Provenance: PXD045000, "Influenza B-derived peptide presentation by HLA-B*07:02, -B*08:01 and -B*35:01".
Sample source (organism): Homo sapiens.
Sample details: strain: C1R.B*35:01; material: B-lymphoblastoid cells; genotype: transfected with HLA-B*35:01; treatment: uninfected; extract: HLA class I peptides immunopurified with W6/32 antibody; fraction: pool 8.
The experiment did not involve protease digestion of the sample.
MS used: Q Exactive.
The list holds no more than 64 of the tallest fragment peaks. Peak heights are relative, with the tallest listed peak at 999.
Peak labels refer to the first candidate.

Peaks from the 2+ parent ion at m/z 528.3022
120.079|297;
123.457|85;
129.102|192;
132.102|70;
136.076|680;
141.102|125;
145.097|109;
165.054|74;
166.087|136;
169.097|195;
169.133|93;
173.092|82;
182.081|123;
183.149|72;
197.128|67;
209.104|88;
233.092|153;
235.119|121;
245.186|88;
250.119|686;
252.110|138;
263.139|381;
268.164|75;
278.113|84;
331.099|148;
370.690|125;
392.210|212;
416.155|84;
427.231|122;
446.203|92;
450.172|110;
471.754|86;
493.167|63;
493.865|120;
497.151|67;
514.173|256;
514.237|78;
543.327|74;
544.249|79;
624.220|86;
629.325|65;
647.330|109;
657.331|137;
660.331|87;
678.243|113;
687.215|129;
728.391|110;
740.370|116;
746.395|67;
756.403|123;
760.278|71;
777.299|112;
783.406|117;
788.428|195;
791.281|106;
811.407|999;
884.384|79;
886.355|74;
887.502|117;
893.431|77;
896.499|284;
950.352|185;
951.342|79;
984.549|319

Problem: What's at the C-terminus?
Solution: The residue is leucine or isoleucine (L/I).

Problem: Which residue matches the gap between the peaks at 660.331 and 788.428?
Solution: The gap is 128.097, which matches lysine (K), residue mass 128.095.

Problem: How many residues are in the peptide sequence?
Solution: Residues: 9.

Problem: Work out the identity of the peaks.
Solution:
m/z 132.102: y(1) +L
m/z 245.186: y(2) +I
m/z 660.331: y(5) +YDH
m/z 788.428: y(6) +K
m/z 887.502: y(7) +V
m/z 984.549: y(8) +P
m/z 169.097: b(2) +AP
m/z 268.164: b(3) +V
m/z 811.407: b(7)
m/z 141.102: a(2)
m/z 416.155: int. YDH
m/z 544.249: int. KYDH
m/z 740.370: int. PVKYDH
m/z 136.076: imm(Y)

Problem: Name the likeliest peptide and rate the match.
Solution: APVKYDHIL - 0.99

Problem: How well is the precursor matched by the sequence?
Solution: m/z calculated: 528.2978. Resulting error: +8.2 ppm.

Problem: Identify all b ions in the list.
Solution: b2, b3 and b7.